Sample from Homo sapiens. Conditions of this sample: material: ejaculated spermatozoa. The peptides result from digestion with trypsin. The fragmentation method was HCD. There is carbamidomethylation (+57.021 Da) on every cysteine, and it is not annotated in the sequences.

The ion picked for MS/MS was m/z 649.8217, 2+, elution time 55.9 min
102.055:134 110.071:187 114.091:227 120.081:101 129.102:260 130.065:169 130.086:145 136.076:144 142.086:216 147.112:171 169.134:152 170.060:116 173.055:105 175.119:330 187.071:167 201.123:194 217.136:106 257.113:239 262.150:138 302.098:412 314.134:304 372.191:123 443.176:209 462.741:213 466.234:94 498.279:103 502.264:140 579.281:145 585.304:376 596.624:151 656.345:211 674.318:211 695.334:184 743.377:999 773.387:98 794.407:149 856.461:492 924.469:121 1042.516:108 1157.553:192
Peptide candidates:
1. [Acetyl]-VDGEISASHVSR (99%)
Chemical formula: C53H87N17O21
Theoretical neutral mass: 1297.6262 Da
Precursor error: +2.0 ppm
Measured neutral mass: 1297.629 Da
Order taken from the database: H9-V10
Fragment matches:
102.055  immonium E
110.071  immonium H
114.091  a1
142.086  b1
173.055  internal-DG
175.119  y1
187.071  internal-GE
201.123  internal-IS
257.113  b2
262.150  y2
302.098  internal-DGE
314.134  b3
372.191  y7++
443.176  b4
498.279  y4
579.281  y11++
585.304  y5
656.345  y6
743.377  y7
856.461  y8
1042.516  y10
1157.553  y11